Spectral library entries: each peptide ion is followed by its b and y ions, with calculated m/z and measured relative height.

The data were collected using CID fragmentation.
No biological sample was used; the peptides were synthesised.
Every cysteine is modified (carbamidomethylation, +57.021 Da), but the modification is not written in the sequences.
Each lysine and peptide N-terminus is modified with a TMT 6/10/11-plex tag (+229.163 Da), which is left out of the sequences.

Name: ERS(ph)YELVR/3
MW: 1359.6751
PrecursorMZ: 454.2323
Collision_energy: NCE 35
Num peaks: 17
175.119 30 y1
194.139 3 y3++
258.661 47 y4++
274.187 11 y2
340.192 3 y5++
341.660 100 b3++
359.213 17 b1
387.271 59 y3
423.691 13 y6++
487.713 76 b5++
501.742 8 y7++
515.314 5 b2
516.314 44 y4
544.255 78 b6++
593.789 66 b7++
679.377 84 y5
846.376 4 y6

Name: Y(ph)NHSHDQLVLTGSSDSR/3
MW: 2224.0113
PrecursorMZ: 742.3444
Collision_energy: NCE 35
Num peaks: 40
262.151 35 y2
377.178 1 y3
411.701 1 y8++
461.235 4 y9++
464.210 4 y4
473.200 3 b1
474.700 8 b5++
532.213 58 b6++
551.242 5 y5
581.807 2 y11++
587.243 19 b2
596.243 28 b7++
608.263 29 y6
639.320 17 y12++
652.785 77 b8++
702.319 100 b9++
707.850 13 y13++
709.311 62 y7
724.302 38 b3
751.366 3 y14++
758.861 26 b10++
809.385 3 b11++
811.334 4 b4
819.895 2 y15++
822.395 57 y8
837.896 4 b12++
876.917 2 y16++
881.412 2 b13++
921.464 41 y9
924.928 4 b14++
948.393 4 b5
982.441 98 b15++
1025.957 16 b16++
1034.548 25 y10
1063.420 6 b6
1162.606 15 y11
1191.478 1 b7
1277.633 9 y12
1304.562 1 b8
1403.631 2 b9

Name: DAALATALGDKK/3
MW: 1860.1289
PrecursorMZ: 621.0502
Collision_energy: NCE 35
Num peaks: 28
345.197 12 b1
367.270 100 y2++
376.276 8 y1
416.234 8 b2
424.784 6 y3++
453.295 17 y4++
487.271 13 b3
509.837 12 y5++
545.355 11 y6++
595.879 12 y7++
600.355 18 b4
631.398 13 y8++
671.393 13 b5
687.940 7 y9++
723.458 16 y10++
733.534 10 y2
743.438 12 b11++
758.977 21 y11++
772.440 7 b6
843.477 21 b7
848.561 3 y3
905.582 15 y4
956.561 6 b8
1013.583 2 b9
1018.666 5 y5
1089.703 1 y6
1128.610 28 b10
1190.751 2 y7

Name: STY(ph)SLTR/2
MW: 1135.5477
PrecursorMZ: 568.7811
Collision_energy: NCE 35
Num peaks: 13
175.119 61 y1
276.167 51 y2
317.202 18 b1
389.251 10 y3
410.684 3 y6++
418.250 12 b2
476.283 19 y4
661.280 22 b3
719.312 11 y5
748.312 32 b4
820.360 31 y6
861.396 100 b5
962.443 46 b6

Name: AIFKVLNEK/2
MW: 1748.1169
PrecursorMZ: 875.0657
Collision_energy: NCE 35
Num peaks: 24
301.207 31 b1
376.276 67 y1
414.291 38 b2
459.812 5 b4++
505.318 31 y2
509.347 9 b5++
561.360 20 b3
565.889 12 b6++
594.889 19 y6++
619.361 74 y3
622.910 15 b7++
668.424 46 y7++
687.431 35 b8++
724.966 100 y8++
732.445 94 y4
831.514 90 y5
918.618 88 b4
1017.686 77 b5
1130.770 66 b6
1188.772 44 y6
1244.813 44 b7
1335.840 67 y7
1373.856 68 b8
1448.924 33 y8

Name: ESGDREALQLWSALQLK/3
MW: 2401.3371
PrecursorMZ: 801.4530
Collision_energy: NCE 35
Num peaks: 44
359.213 6 b1
365.755 1 y4++
376.276 51 y1
387.701 4 b5++
444.789 2 y6++
446.245 2 b2
452.222 4 b6++
487.741 7 b7++
489.360 57 y2
544.283 7 b8++
594.371 9 y8++
608.312 33 b9++
617.418 65 y3
618.293 60 b4
658.400 2 y9++
664.854 44 b10++
714.942 4 y10++
730.502 53 y4
750.461 8 y11++
757.894 47 b11++
774.394 6 b5
814.982 12 y12++
836.928 44 b13++
888.572 46 y6
893.470 87 b14++
903.437 5 b6
957.500 100 b15++
974.474 2 b7
979.057 5 y15++
1014.042 45 b16++
1022.573 7 y16++
1074.651 22 y7
1087.558 22 b8
1187.735 9 y8
1215.617 7 b9
1315.794 3 y9
1328.701 11 b10
1428.878 2 y10
1499.915 2 y11
1514.780 4 b11
1601.812 2 b12
1628.957 2 y12
1672.849 3 b13
1785.933 2 b14

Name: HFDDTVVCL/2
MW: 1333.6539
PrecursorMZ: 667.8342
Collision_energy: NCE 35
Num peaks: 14
292.133 39 y2
391.201 17 y3
423.203 6 b5++
472.737 23 b6++
490.269 1 y4
514.298 1 b2
522.272 22 b7++
591.317 1 y5
602.287 91 b8++
629.324 2 b3
744.351 3 b4
845.399 6 b5
944.468 50 b6
1043.536 100 b7